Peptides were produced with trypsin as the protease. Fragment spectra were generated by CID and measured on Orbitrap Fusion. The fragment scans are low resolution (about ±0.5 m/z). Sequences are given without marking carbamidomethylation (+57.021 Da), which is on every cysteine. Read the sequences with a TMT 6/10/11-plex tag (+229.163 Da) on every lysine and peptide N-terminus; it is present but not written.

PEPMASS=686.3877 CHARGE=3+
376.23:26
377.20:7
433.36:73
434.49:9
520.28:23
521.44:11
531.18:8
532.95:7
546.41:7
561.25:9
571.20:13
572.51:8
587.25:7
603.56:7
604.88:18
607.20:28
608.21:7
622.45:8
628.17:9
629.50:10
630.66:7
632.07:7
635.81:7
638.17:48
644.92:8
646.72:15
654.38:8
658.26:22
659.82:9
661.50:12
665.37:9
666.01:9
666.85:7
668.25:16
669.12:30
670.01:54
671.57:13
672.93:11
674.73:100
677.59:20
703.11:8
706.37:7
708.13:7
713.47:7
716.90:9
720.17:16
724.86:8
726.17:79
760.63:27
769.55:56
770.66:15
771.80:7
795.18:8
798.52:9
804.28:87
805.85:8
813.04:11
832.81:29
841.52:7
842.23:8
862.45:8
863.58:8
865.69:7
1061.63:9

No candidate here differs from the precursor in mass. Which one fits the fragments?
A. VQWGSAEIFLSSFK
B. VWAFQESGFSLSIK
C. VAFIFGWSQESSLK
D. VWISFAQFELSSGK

D, which is VWISFAQFELSSGK. Totals of matched b and y ions: 3 for A, 2 for B, 1 for C and 10 for D.

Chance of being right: 99%
Fragment assignments: y(1)+ at 376.23; y(1)+ iso1 at 377.20; y(2)+ at 433.36; y(2)+ iso1 at 434.49; y(3)+ at 520.28; b(7)++ at 531.18; b(8)++ at 604.88; y(4)+ at 607.20; y(4)+ iso1 at 608.21; b(3)+ at 628.17; b(9)++ at 669.12; b(10)-H2O++ at 716.90; b(10)++ at 726.17; b(11)++ at 769.55; b(12)-H2O++ at 804.28; b(12)++ at 813.04; b(13)++ at 841.52; b(5)+ at 862.45; b(7)+ at 1061.63